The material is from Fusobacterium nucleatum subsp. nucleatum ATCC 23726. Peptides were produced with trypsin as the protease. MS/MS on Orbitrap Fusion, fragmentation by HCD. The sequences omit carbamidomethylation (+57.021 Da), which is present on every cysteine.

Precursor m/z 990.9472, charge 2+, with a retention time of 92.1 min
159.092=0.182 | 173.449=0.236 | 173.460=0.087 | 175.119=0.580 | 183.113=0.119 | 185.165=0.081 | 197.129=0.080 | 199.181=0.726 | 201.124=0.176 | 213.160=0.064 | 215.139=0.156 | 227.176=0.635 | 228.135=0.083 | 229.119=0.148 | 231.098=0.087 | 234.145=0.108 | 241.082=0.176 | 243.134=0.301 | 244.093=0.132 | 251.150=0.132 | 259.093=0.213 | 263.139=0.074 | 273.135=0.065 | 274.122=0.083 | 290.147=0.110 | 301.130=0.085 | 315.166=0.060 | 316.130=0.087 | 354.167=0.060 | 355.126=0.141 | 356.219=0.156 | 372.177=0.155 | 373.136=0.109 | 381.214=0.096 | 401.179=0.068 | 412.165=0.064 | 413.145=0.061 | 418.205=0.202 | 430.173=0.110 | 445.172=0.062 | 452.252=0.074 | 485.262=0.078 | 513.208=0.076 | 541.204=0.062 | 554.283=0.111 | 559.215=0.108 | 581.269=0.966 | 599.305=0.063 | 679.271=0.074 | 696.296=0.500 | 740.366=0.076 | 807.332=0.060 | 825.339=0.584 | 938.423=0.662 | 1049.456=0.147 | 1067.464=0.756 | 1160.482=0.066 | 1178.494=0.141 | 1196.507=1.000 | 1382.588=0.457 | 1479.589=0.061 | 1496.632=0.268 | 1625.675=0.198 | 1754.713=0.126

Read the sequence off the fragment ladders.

Precursor m/z 990.9472, charge 2+, neutral mass 1979.880 Da.

Starting from water plus a proton (19.018), the y series reads from the C-terminus:
y1 175.119: +156.101 = R
y2 290.147: +115.028 = D
y3 418.205: +128.058 = Q
y4 581.269: +163.064 = Y
y5 696.296: +115.027 = D
y6 825.339: +129.043 = E
y7 938.423: +113.084 = L/I
y8 1067.464: +129.041 = E
y9 1196.507: +129.043 = E
y10 1382.588: +186.081 = W
y11 1496.632: +114.044 = N
y12 1625.675: +129.043 = E
y13 1754.713: +129.038 = E
Mass difference, last y ion to MH+: 226.17 = a gap consistent with L/I + L/I

Take a proton (1.007) as the start and read the b series from the N-terminus:
b2 227.176: +226.169 = a gap consistent with L/I + L/I
b3 356.219: +129.043 = E
b4 485.262: +129.043 = E
b5 599.305: +114.043 = N

Sequence with mass gaps: <226.169>EENWEELEDYQDR. Each L may be isoleucine.

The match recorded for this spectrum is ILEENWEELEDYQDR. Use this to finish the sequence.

226.169 = IL (calculated 226.168)
The peptide's calculated mass is 1979.875 Da.

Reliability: 0.99
Interpreted peaks:
175.12 y1
290.15 y2
418.21 y3
581.27 y4
696.30 y5
825.34 y6
938.42 y7
1067.46 y8
1196.51 y9
1382.59 y10
1496.63 y11
1625.68 y12
1754.71 y13
227.18 b2
356.22 b3
485.26 b4
599.31 b5
401.18 y3-NH3
679.27 y5-NH3
807.33 y6-H2O
1049.46 y8-H2O
1178.49 y9-H2O
199.18 a2
215.14 internal LE-CO
231.10 internal EE-CO
241.08 internal EE-H2O
243.13 internal LE
244.09 internal EN
259.09 internal EE
273.14 internal NW-CO
301.13 internal NW
316.13 internal WE
354.17 internal LEE-H2O
355.13 internal EEN-H2O
372.18 internal LEE
373.14 internal EEN
412.17 internal ENW-H2O
430.17 internal ENW
445.17 internal WEE
559.22 internal EENW
159.09 Imm-W